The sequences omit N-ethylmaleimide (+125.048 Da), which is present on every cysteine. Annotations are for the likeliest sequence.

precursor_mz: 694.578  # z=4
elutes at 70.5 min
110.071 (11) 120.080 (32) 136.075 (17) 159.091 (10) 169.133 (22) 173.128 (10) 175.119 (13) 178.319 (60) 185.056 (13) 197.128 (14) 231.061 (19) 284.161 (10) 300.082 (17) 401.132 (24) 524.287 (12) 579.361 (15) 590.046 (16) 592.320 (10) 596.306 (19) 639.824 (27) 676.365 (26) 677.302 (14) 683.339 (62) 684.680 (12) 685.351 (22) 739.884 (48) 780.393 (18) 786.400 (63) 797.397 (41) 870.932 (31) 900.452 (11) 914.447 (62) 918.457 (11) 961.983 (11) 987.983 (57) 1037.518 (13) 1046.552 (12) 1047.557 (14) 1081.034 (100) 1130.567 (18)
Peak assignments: 175.119 (y1 +R), 596.306 (y10++), 639.824 (y11++ +S), 683.339 (y12++ +S), 739.884 (y13++ +L), 797.397 (y14++ +D), 870.932 (y15++ +F), 914.447 (y16++ +S), 987.983 (y17++ +F), 1037.518 (y18++ +V), 1081.034 (y19++ +S), 1130.567 (y20++ +V), 786.400 (y21+++ +P), 231.061 (b2 +DD), 300.082 (b3-H2O), 401.132 (b4-H2O), 169.133 (internal PV-CO), 197.128 (internal PV), 284.161 (internal PVS), 110.071 (imm H), 120.080 (imm F)
Peptide call: DDSTPVSVFSFDLSSPSHISSHDRR
Conf.: 99%
Also possible: none found
PTMs: none | Share of listed intensity explained: 69% | Order not fixed by the main ion series: S3-T4, P16-R24

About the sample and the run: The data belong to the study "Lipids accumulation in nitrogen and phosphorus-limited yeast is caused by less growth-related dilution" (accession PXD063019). The study covers Yarrowia lipolytica and Rhodotorula toruloides. The sample: strain: IFO0880; material: cells; method: label-free data-dependent acquisition, Orbitrap Fusion Lumos. The enzyme used for digestion was trypsin. Fragmentation technique: HCD.